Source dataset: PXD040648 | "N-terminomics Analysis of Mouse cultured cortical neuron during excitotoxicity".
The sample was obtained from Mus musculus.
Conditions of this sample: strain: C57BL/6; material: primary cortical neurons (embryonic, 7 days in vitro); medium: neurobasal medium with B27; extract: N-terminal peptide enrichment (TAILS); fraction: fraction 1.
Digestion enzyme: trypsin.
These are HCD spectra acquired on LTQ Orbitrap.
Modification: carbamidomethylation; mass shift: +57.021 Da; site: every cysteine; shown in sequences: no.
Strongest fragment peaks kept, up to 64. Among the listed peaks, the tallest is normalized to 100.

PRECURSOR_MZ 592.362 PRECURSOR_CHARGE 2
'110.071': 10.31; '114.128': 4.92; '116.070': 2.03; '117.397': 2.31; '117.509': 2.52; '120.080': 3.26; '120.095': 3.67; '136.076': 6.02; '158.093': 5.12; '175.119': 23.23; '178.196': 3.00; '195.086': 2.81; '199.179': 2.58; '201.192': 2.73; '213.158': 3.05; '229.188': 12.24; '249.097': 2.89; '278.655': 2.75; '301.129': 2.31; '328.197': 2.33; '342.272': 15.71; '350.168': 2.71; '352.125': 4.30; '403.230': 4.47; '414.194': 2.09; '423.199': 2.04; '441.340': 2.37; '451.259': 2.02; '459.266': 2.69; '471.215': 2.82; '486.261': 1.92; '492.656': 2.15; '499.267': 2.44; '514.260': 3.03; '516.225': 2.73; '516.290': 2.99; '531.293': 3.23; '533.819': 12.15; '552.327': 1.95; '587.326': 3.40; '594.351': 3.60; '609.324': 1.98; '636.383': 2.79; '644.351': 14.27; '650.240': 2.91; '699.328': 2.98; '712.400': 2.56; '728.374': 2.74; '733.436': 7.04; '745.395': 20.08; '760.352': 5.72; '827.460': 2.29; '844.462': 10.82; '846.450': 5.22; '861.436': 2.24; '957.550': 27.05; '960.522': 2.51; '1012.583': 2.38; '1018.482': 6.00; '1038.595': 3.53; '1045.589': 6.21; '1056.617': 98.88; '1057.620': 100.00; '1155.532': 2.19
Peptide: [Dimethyl]-VVLVTGAGGGLGR [90%]
Calculated monoisotopic mass: 1182.7085 Da | Backbone bonds with an ion: 9 of 12 | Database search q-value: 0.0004 | From protein: Peroxisomal multifunctional enzyme type 2 (Hsd17b4, P51660) | Taxon: Mus musculus
Annotation:
ion	m/z
y(1)	175.12
y(5)	459.27
y(6)	516.29
y(7)	587.33
y(8)	644.35
y(9)	745.40
y(10)	844.46
y(11)	957.55
y(12)	1056.62
y(1)-NH3	158.09
y(3)-NH3	328.20
y(6)-NH3	499.27
y(9)-NH3	728.37
y(12)-H2O	1038.60
a(2)	199.18
int(VL)	213.16
y(12) M+1	1057.62